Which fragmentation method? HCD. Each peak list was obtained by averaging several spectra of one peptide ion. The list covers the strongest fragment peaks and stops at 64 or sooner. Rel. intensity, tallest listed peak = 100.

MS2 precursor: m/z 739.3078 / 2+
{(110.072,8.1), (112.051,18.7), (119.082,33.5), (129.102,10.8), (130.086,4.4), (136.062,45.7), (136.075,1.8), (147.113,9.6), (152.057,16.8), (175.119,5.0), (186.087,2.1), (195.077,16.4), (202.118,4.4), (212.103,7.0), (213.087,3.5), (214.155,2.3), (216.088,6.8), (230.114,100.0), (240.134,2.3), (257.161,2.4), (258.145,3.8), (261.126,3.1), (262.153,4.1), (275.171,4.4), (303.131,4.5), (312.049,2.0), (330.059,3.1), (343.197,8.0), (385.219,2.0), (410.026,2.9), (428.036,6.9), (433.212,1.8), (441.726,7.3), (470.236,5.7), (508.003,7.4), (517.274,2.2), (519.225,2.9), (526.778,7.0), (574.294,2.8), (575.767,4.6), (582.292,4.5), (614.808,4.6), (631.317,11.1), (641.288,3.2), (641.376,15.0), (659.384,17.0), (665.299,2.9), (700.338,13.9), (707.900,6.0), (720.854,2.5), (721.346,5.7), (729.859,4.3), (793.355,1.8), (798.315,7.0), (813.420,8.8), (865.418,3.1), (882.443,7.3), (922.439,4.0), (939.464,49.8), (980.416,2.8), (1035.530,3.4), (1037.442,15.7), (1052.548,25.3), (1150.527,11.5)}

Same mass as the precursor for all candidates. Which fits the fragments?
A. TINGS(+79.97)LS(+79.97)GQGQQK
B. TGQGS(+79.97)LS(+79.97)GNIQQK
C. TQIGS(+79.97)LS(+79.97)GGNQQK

Answer: C

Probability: 0.99
Ions assigned: 147.11 y(1), 275.17 y(2), 517.27 y(4), 574.29 y(5), 631.32 y(6), 798.32 y(7), 230.11 b(2), 343.20 b(3), 129.10 y(1)-H2O, 130.09 y(1)-NH3, 257.16 y(2)-H2O, 258.15 y(2)-NH3, 385.22 y(3)-H2O, 700.34 y(7)-H3PO4, 813.42 y(8)-H3PO4, 980.42 y(9)-H3PO4, 1037.44 y(10)-H3PO4, 519.23 y(10)-H3PO4^2, 1150.53 y(11)-H3PO4, 575.77 y(11)-H3PO4^2, 212.10 b(2)-H2O, 213.09 b(2)-NH3, 202.12 a(2)